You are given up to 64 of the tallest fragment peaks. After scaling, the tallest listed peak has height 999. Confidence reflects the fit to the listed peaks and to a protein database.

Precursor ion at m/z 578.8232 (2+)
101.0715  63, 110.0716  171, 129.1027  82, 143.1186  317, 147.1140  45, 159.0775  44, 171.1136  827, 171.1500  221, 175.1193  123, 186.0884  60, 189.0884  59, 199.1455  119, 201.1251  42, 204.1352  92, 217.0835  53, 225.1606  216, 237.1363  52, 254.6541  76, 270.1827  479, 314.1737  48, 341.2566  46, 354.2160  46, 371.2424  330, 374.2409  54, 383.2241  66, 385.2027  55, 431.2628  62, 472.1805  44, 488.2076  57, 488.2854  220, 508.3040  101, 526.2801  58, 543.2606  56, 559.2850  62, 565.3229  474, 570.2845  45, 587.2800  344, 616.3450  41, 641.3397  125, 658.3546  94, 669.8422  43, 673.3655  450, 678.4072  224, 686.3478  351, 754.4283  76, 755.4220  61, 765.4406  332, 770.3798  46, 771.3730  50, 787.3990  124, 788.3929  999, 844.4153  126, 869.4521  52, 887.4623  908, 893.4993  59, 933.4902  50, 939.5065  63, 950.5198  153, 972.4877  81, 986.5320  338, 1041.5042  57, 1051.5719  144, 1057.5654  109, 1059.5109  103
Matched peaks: 147.11 -> y1 +K; 204.14 -> y2 +G; 374.24 -> y4 +GI; 431.26 -> y5 +G; 488.29 -> y6 +G; 616.35 -> y7 +Q; 673.37 -> y8 +G; 788.39 -> y9 +D; 887.46 -> y10 +V; 986.53 -> y11 +V; 1057.57 -> y12 +A; 171.11 -> b2 +VA; 270.18 -> b3 +V; 129.10 -> y1-H2O; 770.38 -> y9-H2O; 771.37 -> y9-NH3; 869.45 -> y10-H2O; 143.12 -> a2; 171.15 -> internal-VV-CO; 186.09 -> internal-GQ; 199.15 -> internal-VV; 314.17 -> internal-VVD; 101.07 -> imm(Q)
What it could be:
* VAVVDGQGGGIGK, 99%
Chemical formula: C49H85N15O17 | Mass error: +6.1 ppm | Intensity explained: 54% | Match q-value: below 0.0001 | Measured neutral mass: 1155.632 Da | Residues whose order the peaks leave open: G10-I11
Probably co-isolated: DRDTVVTGQSLGHPVR [z=3] - 175.12 -> y1; 371.24 -> y3; 508.30 -> y4; 565.32 -> y5; 587.28 -> b5; 678.41 -> y6; 686.35 -> b6; 765.44 -> y7; 787.40 -> b7; 844.42 -> b8; 893.50 -> y8; 950.52 -> y9; 1051.57 -> y10; 1059.51 -> b10

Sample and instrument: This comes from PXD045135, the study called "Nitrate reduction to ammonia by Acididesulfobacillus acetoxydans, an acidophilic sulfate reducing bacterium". This sample is of Acididesulfobacillus acetoxydans origin. Proteins were subjected to digestion with trypsin. Acquisition: HCD on Orbitrap Exploris 480.